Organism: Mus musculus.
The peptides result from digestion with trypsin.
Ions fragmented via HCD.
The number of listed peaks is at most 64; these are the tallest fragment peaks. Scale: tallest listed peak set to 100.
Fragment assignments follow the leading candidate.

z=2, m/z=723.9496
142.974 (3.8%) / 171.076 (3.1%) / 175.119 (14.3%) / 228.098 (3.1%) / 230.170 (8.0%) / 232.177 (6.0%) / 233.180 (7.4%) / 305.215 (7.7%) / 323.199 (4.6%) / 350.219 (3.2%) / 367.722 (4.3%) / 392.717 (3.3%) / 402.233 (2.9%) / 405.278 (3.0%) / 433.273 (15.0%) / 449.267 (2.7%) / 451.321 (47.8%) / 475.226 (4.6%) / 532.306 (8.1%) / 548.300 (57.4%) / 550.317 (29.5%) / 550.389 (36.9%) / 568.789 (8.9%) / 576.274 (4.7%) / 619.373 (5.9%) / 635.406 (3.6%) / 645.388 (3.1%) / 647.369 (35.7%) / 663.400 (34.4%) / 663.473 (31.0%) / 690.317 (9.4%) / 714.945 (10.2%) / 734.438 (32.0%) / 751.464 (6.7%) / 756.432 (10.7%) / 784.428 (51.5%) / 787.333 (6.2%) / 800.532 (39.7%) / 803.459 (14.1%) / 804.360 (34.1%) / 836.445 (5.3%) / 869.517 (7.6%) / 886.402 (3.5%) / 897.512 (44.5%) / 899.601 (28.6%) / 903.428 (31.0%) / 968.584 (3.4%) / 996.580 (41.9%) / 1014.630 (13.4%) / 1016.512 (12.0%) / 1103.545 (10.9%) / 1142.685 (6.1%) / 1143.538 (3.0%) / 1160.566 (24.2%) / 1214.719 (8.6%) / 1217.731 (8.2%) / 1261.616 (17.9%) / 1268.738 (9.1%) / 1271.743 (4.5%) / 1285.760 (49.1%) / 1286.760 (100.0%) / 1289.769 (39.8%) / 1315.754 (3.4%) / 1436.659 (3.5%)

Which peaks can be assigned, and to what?
451.321 [y1], 550.389 [y2], 663.473 [y3], 800.532 [y4], 899.601 [y5], 1014.630 [y6], 433.273 [b1], 548.300 [b2], 647.369 [b3], 784.428 [b4], 392.717 [b4²⁺], 897.512 [b5], 996.580 [b6], 405.278 [a1], 619.373 [a3], 756.432 [a4], 869.517 [a5], 968.584 [a6], 714.945 [parent-H2O²⁺], 350.219 [internal VHL], 305.215 [cleaved tag]

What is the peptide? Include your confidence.
(+304.21)-QDVHLVK(+304.21)
Probability correct: 0.99
Could also be: none